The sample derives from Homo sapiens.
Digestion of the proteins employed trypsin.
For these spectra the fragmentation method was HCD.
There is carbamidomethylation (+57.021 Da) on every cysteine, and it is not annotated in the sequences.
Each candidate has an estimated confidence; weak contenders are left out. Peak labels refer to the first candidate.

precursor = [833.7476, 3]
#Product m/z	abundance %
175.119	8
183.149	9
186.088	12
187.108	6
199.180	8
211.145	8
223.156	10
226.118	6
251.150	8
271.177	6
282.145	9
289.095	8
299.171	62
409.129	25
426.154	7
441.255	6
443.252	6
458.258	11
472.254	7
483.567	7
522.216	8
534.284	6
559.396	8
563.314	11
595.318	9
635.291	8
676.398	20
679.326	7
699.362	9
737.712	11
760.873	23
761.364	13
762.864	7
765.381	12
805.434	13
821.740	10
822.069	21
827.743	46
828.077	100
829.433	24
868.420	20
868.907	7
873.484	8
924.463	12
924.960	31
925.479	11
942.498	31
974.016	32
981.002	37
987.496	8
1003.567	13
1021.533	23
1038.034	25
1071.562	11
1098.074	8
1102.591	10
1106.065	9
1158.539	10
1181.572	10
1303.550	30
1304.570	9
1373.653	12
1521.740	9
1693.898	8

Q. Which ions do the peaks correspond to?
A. {"175.119": "y1", "187.108": "internal VS", "223.156": "internal HL-CO", "251.150": "internal HL", "289.095": "b2", "409.129": "b3-NH3", "426.154": "b3", "443.252": "internal ELTV", "522.216": "b4-NH3", "563.314": "y5", "635.291": "b5-NH3", "676.398": "y6", "737.712": "y19+++", "760.873": "y13++", "805.434": "y7", "827.743": "p-H2O+++", "828.077": "p-NH3+++", "924.463": "y16++", "925.479": "y8-NH3", "942.498": "y8", "981.002": "y17++", "1071.562": "y9", "1106.065": "y19++", "1373.653": "y12"}

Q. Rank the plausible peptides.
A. QCHLLLDVFNSTEHELTVSTR (very strong)